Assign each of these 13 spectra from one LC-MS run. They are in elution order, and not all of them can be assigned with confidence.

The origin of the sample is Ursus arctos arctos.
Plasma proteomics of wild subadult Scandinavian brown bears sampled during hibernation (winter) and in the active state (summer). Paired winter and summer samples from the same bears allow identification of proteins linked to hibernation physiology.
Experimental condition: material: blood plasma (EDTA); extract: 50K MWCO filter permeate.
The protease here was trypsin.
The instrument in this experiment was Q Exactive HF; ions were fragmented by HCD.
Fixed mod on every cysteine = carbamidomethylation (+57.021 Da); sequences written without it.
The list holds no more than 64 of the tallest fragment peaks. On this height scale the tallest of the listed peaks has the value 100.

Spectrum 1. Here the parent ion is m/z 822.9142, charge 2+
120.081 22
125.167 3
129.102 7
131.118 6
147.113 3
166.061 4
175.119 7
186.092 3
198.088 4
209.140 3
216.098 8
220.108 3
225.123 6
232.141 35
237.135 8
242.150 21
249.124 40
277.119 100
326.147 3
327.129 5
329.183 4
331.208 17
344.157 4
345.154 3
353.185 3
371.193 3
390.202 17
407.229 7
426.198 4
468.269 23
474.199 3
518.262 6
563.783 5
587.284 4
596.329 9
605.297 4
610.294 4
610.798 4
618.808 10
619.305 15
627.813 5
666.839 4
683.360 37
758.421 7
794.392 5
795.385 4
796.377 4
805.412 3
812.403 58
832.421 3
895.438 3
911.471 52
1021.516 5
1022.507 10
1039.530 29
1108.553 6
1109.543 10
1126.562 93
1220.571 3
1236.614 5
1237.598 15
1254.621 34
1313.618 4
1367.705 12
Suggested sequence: FEIQSQVESQHVGR as its M+1 isotope, secure, 99%
Elemental formula: C70H110N22O24 | Theoretical neutral mass: 1642.8063 Da | Neutral mass: 1643.814 Da (M+1 peak)
Matched peaks:
y1 175.119
y2 232.141
y3 331.208
y4 468.269
y5 596.329
y6 683.360
y7 812.403
y8 911.471
y9 1039.530
y10 1126.562
y10(2+) 563.783
y11 1254.621
y11(2+) 627.813
y12 1367.705
b2 277.119
b3 390.202
b4 518.262
b5 605.297
b7 832.421
b11 1313.618
y7-H2O 794.392
y9-H2O 1021.516
y9-NH3 1022.507
y10-H2O 1108.553
y10-NH3 1109.543
y11-H2O 1236.614
y11-NH3 1237.598
y11-H2O(2+) 618.808
y11-NH3(2+) 619.305
b5-H2O 587.284
a2 249.124
QS-H2O internal 198.088
HV-CO internal 209.140
QS internal 216.098
HV internal 237.135
IQ internal 242.150
QSQ-H2O internal 326.147
IQS internal 329.183
QSQ internal 344.157
EIQ-H2O internal 353.185
EIQ internal 371.193
immonium F 120.081

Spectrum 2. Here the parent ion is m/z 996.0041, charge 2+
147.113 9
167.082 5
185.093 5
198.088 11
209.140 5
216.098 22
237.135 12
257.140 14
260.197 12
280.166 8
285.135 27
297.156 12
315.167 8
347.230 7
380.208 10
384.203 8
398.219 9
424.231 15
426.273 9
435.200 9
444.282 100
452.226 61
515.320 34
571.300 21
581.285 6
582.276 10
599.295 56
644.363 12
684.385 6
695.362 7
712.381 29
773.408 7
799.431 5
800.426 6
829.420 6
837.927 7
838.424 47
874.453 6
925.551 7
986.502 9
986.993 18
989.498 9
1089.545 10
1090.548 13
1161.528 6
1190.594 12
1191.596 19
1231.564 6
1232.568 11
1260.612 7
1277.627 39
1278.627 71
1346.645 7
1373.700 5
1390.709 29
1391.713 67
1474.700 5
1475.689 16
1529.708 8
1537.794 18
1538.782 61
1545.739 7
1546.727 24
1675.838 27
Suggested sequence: NTVHFISTTNTEEAPSLK as its M+2 isotope, secure, 98%
Elemental formula: C86H137N23O31 | Theoretical neutral mass: 1987.9851 Da | Neutral mass: 1989.994 Da (M+2 peak)
Matched peaks:
y1 147.113
y2 260.197
y3 347.230
y4 444.282
y5 515.320
y6 644.363
y7 773.408
y8 874.453
y10 1089.545
y11 1190.594
y12 1277.627
y13 1390.709
y15(2+) 837.927
b2 216.098
b3 315.167
b4 452.226
b5 599.295
b6 712.381
y4-H2O 426.273
b2-H2O 198.088
b3-H2O 297.156
b4-NH3 435.200
b5-H2O 581.285
a4 424.231
a5 571.300
a6 684.385
PS-H2O internal 167.082
PS internal 185.093
VH-CO internal 209.140
VH internal 237.135
HF-CO internal 257.140
HF internal 285.135
VHF internal 384.203
HFI internal 398.219
y15(2+) 13C 838.424
y10 13C 1090.548
y11 13C 1191.596
y12 13C 1278.627
y13 13C 1391.713

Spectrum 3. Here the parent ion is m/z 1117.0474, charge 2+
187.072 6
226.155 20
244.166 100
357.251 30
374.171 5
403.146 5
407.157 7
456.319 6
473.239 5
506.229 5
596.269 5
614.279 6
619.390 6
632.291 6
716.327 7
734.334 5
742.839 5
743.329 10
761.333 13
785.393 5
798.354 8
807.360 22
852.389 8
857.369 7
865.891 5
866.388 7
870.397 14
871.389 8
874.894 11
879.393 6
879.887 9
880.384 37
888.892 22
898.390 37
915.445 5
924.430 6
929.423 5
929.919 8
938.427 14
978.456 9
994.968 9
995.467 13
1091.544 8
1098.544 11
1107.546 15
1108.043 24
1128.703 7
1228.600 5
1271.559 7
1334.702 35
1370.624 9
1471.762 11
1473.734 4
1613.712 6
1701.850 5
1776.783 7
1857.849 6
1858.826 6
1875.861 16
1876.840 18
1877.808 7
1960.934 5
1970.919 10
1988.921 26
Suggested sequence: ESGEKTEHPFEVNEYVLPK as its M+1 isotope, secure, 99%
Elemental formula: C100H150N24O34 | Theoretical neutral mass: 2231.0746 Da | Neutral mass: 2232.080 Da (M+1 peak)
Matched peaks:
y2 244.166
y3 357.251
y4 456.319
y11 1334.702
y12 1471.762
y14 1701.850
b4 403.146
b6 632.291
b7 761.333
b8 898.390
b11 1271.559
b12 1370.624
b13(2+) 742.839
b14 1613.712
b14(2+) 807.360
b15 1776.783
b15(2+) 888.892
b16(2+) 938.427
b17 1988.921
b17(2+) 994.968
y2-H2O 226.155
b6-H2O 614.279
b7-H2O 743.329
b8-H2O 880.384
b14-H2O(2+) 798.354
b15-H2O(2+) 879.887
b16-H2O 1857.849
b16-NH3 1858.826
b16-H2O(2+) 929.423
b16-NH3(2+) 929.919
b17-H2O 1970.919
a8 870.397
a17 1960.934
p-H2O(2+) 1107.546
p-NH3(2+) 1108.043
GE internal 187.072
PFE internal 374.171
NEY internal 407.157
PFEV internal 473.239
VNEY internal 506.229
PFEVNE internal 716.327
b17(2+) 13C 995.467

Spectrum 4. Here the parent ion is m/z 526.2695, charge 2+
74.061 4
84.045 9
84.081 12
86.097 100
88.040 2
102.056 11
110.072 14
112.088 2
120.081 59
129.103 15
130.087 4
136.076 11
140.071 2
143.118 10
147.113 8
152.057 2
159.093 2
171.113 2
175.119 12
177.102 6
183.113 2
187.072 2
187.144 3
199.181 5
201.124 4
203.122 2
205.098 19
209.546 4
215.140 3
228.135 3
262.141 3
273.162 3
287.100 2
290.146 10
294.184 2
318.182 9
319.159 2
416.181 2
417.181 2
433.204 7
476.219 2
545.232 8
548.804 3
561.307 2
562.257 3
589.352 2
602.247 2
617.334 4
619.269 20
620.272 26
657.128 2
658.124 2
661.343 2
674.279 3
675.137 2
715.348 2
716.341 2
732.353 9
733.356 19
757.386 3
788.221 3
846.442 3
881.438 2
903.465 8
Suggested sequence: FGLLGENGDK as its M+2 isotope, secure, 99%
Elemental formula: C46H72N12O16 | Theoretical neutral mass: 1048.5189 Da | Neutral mass: 1050.524 Da (M+2 peak)
Matched peaks:
y1 147.113
y2 262.141
y3 319.159
y4 433.204
y6 619.269
y7 732.353
b2 205.098
b3 318.182
b6 617.334
y1-H2O 129.103
y1-NH3 130.087
y4-NH3 416.181
y6-NH3 602.247
a2 177.102
GL-CO internal 143.118
GL internal 171.113
GE internal 187.072
NGD internal 287.100
immonium E-H2O 84.045
immonium K-NH3 84.081
immonium L/I 86.097
immonium D 88.040
immonium E 102.056
immonium F 120.081
y6 13C 620.272
y7 13C 733.356

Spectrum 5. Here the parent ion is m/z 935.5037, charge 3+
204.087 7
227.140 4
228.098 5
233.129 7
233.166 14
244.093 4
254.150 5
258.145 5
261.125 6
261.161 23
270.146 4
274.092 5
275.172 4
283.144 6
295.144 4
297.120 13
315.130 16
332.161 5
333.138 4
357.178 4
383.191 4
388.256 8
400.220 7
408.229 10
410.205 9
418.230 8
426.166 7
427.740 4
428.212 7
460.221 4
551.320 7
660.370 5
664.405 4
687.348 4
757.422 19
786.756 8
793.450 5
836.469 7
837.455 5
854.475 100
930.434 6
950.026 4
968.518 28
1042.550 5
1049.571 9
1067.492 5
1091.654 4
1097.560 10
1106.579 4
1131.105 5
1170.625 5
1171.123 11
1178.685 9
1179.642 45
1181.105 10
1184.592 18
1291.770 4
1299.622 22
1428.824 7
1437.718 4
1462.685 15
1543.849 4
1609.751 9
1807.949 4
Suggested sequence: ASSSLPYAQNLQDHLSGLKELYLQK as its M+1 isotope, probable, 90%
Elemental formula: C125H199N33O40 | Theoretical neutral mass: 2802.4552 Da | Neutral mass: 2803.489 Da (M+1 peak)
Matched peaks:
y2 275.172
y3 388.256
y4 551.320
y5 664.405
y6 793.450
y9 1091.654
y10 1178.685
y11 1291.770
y12 1428.824
y13 1543.849
y14(2+) 836.469
y16(2+) 950.026
y18(2+) 1049.571
y19(2+) 1131.105
y20(2+) 1179.642
b4 333.138
y2-NH3 258.145
y20-H2O(2+) 1170.625
y20-NH3(2+) 1171.123
b3-H2O 228.098
b4-H2O 315.130
b5-H2O 428.212
PYA internal 332.161
LQD internal 357.178
PYAQ internal 460.221
PYAQNL internal 687.348

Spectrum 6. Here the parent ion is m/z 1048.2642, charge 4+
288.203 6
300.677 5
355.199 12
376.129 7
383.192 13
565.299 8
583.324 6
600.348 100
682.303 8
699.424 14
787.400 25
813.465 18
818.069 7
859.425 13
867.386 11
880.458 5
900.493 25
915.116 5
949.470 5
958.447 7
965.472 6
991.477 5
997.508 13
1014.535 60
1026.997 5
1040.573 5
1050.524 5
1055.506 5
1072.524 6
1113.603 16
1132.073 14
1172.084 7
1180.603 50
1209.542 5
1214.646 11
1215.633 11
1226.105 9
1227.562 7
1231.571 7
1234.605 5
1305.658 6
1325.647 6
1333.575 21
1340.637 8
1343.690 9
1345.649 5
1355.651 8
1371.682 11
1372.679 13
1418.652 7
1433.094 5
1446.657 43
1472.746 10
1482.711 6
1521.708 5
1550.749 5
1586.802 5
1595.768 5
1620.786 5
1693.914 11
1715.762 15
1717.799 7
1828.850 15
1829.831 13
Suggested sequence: QVIDNENAVNEYSSELEKHQLYIEETVNSNVPTNLR as its M+1 isotope, uncertain, 50% or QVIDNENAVN(+0.98)EYSSELEKHQLYIEETVNSNVPTNLR, outside chance, 25%
Neutral mass: 4189.028 Da (M+1 peak)
Matched peaks under the best match:
y2 288.203
y5 600.348
y5(2+) 300.677
y6 699.424
y7 813.465
y8 900.493
y9 1014.535
y10 1113.603
y11 1214.646
y12 1343.690
y13 1472.746
b24(3+) 949.470
y5-NH3 583.324
y9-NH3 997.508
b6-NH3 682.303
b8-NH3 867.386
b9-H2O 965.472
b11-NH3 1209.542

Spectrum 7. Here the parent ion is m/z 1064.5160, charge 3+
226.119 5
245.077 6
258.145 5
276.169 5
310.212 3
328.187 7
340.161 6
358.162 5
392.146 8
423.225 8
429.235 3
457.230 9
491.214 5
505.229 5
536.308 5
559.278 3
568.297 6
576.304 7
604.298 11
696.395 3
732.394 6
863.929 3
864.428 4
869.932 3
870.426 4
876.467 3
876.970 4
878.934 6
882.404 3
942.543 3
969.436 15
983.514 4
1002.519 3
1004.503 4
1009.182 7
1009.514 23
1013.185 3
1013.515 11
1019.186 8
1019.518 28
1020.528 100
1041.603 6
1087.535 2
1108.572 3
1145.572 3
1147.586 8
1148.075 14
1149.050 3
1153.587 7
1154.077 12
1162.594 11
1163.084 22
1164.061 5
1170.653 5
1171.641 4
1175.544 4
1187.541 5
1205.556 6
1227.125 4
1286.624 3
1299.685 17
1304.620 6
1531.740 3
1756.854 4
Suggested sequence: DELPGDLPPLAADFVEDKEVCKNYQEAK as its M+1 isotope, uncertain, 40%
Neutral mass: 3190.526 Da (M+1 peak)
Matched peaks:
y14(2+) 870.426
b2 245.077
b3 358.162
b13 1304.620
b13-H2O 1286.624

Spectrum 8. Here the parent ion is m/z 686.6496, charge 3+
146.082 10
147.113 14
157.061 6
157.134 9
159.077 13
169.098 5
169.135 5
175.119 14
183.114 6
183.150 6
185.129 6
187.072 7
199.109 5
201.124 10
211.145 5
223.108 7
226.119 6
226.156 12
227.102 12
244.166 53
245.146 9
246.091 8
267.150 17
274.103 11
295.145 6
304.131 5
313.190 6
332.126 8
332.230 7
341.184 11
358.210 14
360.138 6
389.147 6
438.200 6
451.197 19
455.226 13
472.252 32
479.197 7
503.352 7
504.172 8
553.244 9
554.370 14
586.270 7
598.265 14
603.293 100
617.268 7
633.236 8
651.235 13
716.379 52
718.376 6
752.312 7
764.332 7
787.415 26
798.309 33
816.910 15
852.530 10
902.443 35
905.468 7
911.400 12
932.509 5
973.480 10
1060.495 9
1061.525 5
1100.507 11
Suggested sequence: FFDSFGD(-18.01)LSSADAIMNNPK, outside chance, 30% or FFD(-18.01)SFGDLSSADAIMNNPK, outside chance, 25% or FFDS(-18.01)FGDLSSADAIMNNPK, outside chance, 25%
Neutral mass: 2056.927 Da
Matched peaks under the best match:
y1 147.113
y2 244.166
y3 358.210
y4 472.252
y5 603.293
y6 716.379
y7 787.415
y8 902.443
y9 973.480
b2 295.145
b7 798.309
b8 911.400
y2-H2O 226.156
y3-NH3 341.184
y4-NH3 455.226
y5-NH3 586.270
b4-H2O 479.197
a2 267.150
AI-CO internal 157.134
SA internal 159.077
LS-H2O internal 183.114
AI internal 185.129
AD internal 187.072
LS internal 201.124
MN internal 246.091
SAD internal 274.103
MNN internal 360.138
SFGD(-18.01) internal 389.147

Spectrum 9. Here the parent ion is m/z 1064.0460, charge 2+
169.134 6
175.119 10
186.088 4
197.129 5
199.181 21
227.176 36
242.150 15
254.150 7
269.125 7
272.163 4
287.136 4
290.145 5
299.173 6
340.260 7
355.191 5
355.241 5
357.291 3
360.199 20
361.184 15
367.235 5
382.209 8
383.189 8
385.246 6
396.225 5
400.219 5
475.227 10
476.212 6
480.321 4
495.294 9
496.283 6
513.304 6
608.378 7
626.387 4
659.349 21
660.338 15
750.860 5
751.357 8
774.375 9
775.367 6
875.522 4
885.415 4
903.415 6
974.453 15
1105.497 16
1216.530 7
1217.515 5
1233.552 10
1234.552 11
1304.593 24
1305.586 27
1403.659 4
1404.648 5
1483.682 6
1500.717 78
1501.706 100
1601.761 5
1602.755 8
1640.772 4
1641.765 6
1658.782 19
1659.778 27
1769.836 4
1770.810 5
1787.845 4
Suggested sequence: ILLQGTPVAQMAEDAIDANR as its M+1 isotope, favoured, 80% or ILLQGTPVAQ(+0.98)MAEDAIDANR, outside chance, 10%
Neutral mass: 2126.077 Da (M+1 peak)
Matched peaks under the best match:
y1 175.119
y3 360.199
y4 475.227
y6 659.349
y7 774.375
y8 903.415
y9 974.453
y10 1105.497
y11 1233.552
y12 1304.593
y13 1403.659
y14 1500.717
y14(2+) 750.860
y15 1601.761
y16 1658.782
b2 227.176
b3 340.260
b6 626.387
y8-H2O 885.415
y11-NH3 1216.530
y14-NH3 1483.682
y16-H2O 1640.772
y16-NH3 1641.765
b6-H2O 608.378
a2 199.181
PV-CO internal 169.134
QG internal 186.088
PV internal 197.129
LQ internal 242.150
QGT-H2O internal 269.125
QGT internal 287.136
LQG internal 299.173
PVAQ internal 396.225
LQGT internal 400.219
y14(2+) 13C 751.357
y11 13C 1234.552
y12 13C 1305.586
y15 13C 1602.755
y16 13C 1659.778

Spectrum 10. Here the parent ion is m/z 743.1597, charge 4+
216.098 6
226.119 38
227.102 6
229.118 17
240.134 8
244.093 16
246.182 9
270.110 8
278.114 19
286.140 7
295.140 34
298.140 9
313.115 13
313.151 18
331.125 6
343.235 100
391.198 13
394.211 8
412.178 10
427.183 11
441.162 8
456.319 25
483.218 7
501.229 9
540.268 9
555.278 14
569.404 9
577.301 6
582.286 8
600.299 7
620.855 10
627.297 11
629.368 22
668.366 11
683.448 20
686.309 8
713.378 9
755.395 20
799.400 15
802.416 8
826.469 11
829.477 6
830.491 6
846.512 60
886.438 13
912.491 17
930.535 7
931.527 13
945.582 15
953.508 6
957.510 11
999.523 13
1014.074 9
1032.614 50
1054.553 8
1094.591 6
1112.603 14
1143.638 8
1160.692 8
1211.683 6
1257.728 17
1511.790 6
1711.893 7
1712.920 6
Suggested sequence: AVDQSVLLMKPEAELSPQSVYNLLPVK as its M+1 isotope, secure, 99%
Elemental formula: C134H222N32O41S | Theoretical neutral mass: 2967.5991 Da | Protein match: Pregnancy zone protein-like (LOC103669182, A0A8M1H324) | Neutral mass: 2968.610 Da (M+1 peak)
Matched peaks:
y2 246.182
y3 343.235
y4 456.319
y5 569.404
y6 683.448
y7 846.512
y8 945.582
y9 1032.614
y11 1257.728
y11(2+) 629.368
y15(2+) 829.477
b3 286.140
b5 501.229
b6 600.299
b7 713.378
b8 826.469
b9 957.510
b14 1511.790
b16 1711.893
y10-NH3 1143.638
y11-NH3(2+) 620.855
b5-H2O 483.218
b6-H2O 582.286
QS internal 216.098
PQ internal 226.119
PE internal 227.102
DQ internal 244.093
YN internal 278.114
SPQ-H2O internal 295.140
PEA internal 298.140
DQS-H2O internal 313.115
SPQ internal 313.151
DQS internal 331.125
YNL internal 391.198
PEAE internal 427.183
PEAEL internal 540.268
PEAELS internal 627.297

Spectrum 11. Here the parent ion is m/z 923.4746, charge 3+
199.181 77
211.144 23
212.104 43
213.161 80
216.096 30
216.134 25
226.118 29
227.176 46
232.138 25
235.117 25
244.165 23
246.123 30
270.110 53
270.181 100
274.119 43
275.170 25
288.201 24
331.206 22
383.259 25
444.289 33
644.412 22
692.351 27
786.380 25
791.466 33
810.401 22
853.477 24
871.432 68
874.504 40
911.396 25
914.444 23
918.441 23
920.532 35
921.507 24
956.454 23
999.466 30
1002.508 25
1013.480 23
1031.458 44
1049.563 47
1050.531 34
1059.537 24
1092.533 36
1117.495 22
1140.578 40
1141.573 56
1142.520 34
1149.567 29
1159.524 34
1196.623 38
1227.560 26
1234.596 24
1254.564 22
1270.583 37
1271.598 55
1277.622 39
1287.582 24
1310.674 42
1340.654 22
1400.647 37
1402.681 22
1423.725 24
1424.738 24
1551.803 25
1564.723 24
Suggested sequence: ILEDLDTNGDKQLNFEEFSILVGR as its M+3 isotope, probable, 90% or ILEDLDTN(+0.98)GDKQLNFEEFSILVGR as its M+2 isotope, outside chance, 5%
Elemental formula: C122H193N31O42 | Theoretical neutral mass: 2764.3919 Da | Protein match: Protein S100 (S100A9, A0A452QGA2) | Neutral mass: 2767.402 Da (M+3 peak)
Matched peaks under the best match:
y2 232.138
y3 331.206
y4 444.289
y6 644.412
y7 791.466
y8 920.532
y9 1049.563
y10 1196.623
y11 1310.674
y13 1551.803
b2 227.176
b8 914.444
a2 199.181
LVG internal 270.181

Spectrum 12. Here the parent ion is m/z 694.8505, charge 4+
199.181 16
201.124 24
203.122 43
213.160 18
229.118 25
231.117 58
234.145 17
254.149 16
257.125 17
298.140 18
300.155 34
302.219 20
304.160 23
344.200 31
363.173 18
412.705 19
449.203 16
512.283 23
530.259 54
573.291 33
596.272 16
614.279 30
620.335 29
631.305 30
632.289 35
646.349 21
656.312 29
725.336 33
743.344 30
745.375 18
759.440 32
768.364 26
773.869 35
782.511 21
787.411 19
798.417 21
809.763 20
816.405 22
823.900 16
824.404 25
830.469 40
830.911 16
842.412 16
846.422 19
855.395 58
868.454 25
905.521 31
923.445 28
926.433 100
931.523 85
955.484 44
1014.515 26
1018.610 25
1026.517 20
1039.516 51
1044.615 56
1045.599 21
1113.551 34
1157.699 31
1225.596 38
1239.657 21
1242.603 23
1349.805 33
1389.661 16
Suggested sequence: STQDTVIALDALSAYWIASHTPEER as its M+2 isotope, secure, 99%
Elemental formula: C122H188N32O42 | Theoretical neutral mass: 2773.3559 Da | Neutral mass: 2775.373 Da (M+2 peak)
Matched peaks:
y2 304.160
y4 530.259
y5 631.305
y6 768.364
y7 855.395
y8 926.433
y9 1039.516
y10 1225.596
y13(2+) 773.869
y16(2+) 923.445
b6 632.289
b7 745.375
b8 816.405
b6-H2O 614.279
b10-H2O 1026.517
ALD internal 300.155

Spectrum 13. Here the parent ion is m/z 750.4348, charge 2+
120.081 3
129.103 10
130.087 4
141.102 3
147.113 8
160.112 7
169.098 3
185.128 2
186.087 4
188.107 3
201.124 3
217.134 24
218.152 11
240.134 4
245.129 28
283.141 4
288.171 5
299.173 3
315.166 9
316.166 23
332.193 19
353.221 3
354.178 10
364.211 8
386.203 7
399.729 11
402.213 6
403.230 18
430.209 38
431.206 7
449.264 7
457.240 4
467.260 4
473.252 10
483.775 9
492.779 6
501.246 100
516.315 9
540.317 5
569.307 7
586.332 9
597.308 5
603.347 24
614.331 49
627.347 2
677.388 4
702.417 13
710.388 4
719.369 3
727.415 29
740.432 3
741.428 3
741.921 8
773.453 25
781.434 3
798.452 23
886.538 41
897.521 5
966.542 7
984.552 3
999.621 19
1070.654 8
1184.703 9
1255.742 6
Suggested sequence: ALLAYAVALAGNQPK, uncertain, 40%
Neutral mass: 1498.855 Da
Matched peaks:
y1 147.113
y6 614.331
y7 727.415
y7(2+) 364.211
y8 798.452
y8(2+) 399.729
y9 897.521
y9(2+) 449.264
b2 185.128
b6 603.347
b7 702.417
b8 773.453
b9 886.538
y1-H2O 129.103
y1-NH3 130.087
y6-NH3 597.308
y7-NH3 710.388
y8-NH3 781.434
p-H2O(2+) 741.428
p-NH3(2+) 741.921